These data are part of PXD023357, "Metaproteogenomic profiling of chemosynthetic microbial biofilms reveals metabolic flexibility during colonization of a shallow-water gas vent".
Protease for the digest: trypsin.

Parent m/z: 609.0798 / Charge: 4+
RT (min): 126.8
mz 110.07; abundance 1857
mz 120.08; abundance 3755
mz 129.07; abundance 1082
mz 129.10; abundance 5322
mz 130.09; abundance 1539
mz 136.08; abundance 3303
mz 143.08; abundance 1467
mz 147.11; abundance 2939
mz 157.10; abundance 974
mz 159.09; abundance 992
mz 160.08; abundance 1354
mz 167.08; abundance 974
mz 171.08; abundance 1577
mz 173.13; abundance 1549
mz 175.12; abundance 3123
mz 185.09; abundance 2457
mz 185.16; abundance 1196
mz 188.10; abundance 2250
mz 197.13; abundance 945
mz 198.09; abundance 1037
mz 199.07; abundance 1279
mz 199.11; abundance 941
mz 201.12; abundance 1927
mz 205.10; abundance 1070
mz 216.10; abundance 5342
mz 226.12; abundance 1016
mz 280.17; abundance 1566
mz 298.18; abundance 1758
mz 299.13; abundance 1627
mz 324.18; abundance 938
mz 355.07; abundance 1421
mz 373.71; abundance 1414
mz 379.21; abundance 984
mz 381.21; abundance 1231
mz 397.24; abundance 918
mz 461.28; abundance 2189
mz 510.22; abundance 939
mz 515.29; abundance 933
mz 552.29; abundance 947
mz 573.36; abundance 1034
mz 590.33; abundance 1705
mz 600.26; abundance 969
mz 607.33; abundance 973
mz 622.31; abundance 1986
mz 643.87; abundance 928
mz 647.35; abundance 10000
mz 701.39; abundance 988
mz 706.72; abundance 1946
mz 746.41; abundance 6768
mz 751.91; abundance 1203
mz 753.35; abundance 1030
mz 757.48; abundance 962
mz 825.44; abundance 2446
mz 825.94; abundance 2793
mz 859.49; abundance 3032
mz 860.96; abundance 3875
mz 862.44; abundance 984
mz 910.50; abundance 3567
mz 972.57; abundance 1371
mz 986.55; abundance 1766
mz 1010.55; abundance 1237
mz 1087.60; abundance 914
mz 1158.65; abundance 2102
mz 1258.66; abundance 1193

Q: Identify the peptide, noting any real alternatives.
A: NTTPSIVAFTDKGEILVGESAKR
Match confidence: very high
Alternative assignments: none

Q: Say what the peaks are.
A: y(6) = 647.35 | y(7) = 746.41 | b(2) = 216.10 | int(VG-CO) = 129.10 | y(16)^2 = 860.96 | F immonium = 120.08 | y(17)^2 = 910.50 | y(1) = 175.12 | y(8) = 859.49 | y(15)^2 M+1 = 825.94 | int(PS) = 185.09 | y(15)^2 = 825.44 | a(2) = 188.10 | y(4) = 461.28 | y(11) = 1158.65 | int(SI) = 201.12 | int(PSI) = 298.18 | y(5) = 590.33 | b(3)-H2O = 299.13 | int(PSI-H2O) = 280.17 | int(SI-CO) = 173.13 | y(7)^2 = 373.71 | b(2)-NH3 = 199.07 | y(19)^2 = 1010.55 | y(14)^2 = 751.91 | b(2)-H2O = 198.09 | y(13)^2 = 701.39 | int(VG) = 157.10 | int(PS-H2O) = 167.08 | y(17)^3 = 607.33 | int(TP) = 199.11 | y(6)^2 = 324.18 | y(12)^2 = 643.87 | int(PSIV) = 397.24

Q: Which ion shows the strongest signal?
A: The peak at m/z 647.35 is the ion y(6), which here means the last 6 residues (GESAKR), charge 1+.

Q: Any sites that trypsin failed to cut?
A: Total missed: 2 (after K12 and K22).